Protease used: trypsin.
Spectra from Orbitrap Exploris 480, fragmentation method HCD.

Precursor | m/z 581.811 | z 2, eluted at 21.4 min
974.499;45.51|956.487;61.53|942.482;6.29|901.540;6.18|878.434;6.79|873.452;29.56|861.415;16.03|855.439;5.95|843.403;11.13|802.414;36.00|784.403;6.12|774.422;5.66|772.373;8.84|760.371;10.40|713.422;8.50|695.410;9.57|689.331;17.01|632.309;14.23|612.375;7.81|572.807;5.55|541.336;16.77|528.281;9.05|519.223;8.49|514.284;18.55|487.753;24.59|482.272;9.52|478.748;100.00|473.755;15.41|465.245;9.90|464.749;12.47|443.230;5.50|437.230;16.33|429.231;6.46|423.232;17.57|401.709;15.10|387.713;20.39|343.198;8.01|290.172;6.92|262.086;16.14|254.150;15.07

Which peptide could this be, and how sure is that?
TC[Carbamidomethyl]KELGIATVA, probability 0.99

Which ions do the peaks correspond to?
262.086 = b2; 290.172 = y3; 343.198 = y4-H2O; 401.709 = b7++; 437.230 = b8++; 478.748 = b9-H2O++; 487.753 = b9++; 519.223 = b4; 528.281 = b10-H2O++; 572.807 = prec-H2O++; 632.309 = b5; 689.331 = b6; 774.422 = a7; 784.403 = b7-H2O; 802.414 = b7; 855.439 = b8-H2O; 873.452 = b8; 901.540 = y9; 956.487 = b9-H2O; 974.499 = b9